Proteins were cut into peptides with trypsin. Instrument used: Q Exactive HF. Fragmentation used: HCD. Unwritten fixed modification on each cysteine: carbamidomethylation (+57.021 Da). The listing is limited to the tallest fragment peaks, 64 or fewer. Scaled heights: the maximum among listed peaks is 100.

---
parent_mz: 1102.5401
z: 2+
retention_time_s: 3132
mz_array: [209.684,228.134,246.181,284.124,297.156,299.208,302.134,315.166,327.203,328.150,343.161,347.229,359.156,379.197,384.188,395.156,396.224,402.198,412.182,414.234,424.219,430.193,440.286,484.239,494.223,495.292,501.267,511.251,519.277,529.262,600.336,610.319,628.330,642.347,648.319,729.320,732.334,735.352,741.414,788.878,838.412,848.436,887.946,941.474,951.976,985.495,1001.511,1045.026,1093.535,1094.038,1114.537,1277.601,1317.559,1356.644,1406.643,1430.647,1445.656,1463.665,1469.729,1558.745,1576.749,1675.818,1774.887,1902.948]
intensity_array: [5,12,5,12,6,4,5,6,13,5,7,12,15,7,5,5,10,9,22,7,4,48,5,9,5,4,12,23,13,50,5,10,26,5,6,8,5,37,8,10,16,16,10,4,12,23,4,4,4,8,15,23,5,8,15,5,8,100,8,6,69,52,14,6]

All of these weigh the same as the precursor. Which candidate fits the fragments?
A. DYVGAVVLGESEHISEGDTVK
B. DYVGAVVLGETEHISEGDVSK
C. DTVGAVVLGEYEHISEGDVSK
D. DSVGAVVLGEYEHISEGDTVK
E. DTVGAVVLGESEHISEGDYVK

Candidate D, DSVGAVVLGEYEHISEGDTVK. Matches (b and y ions) = 11 for A, 1 for B, 2 for C, 30 for D and 3 for E.

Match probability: 0.99
Peak labels: 228.134 int. VGA | 246.181 y2 | 284.124 b3-H2O | 302.134 b3 | 315.166 int. SVGA | 327.203 int. VGAV | 347.229 y3 | 359.156 b4 | 402.198 a5 | 412.182 b5-H2O | 430.193 b5 | 501.267 y5-H2O | 511.251 b6-H2O | 519.277 y5 | 529.262 b6 | 600.336 a7 | 610.319 b7-H2O | 628.330 b7 | 648.319 y6 | 732.334 y13(2+) | 735.352 y7 | 741.414 b8 | 788.878 y14(2+) | 838.412 y15(2+) | 848.436 y8 | 887.946 y16(2+) | 951.976 y18(2+) | 985.495 y9 | 1001.511 y19(2+) | 1045.026 y20(2+) | 1093.535 prec-H2O(2+) | 1094.038 prec-H2O(2+) 13C | 1114.537 y10 | 1277.601 y11 | 1356.644 b13 | 1406.643 y12 | 1445.656 y13-H2O | 1463.665 y13 | 1469.729 b14 | 1558.745 y14-H2O | 1576.749 y14 | 1675.818 y15 | 1774.887 y16 | 1902.948 y18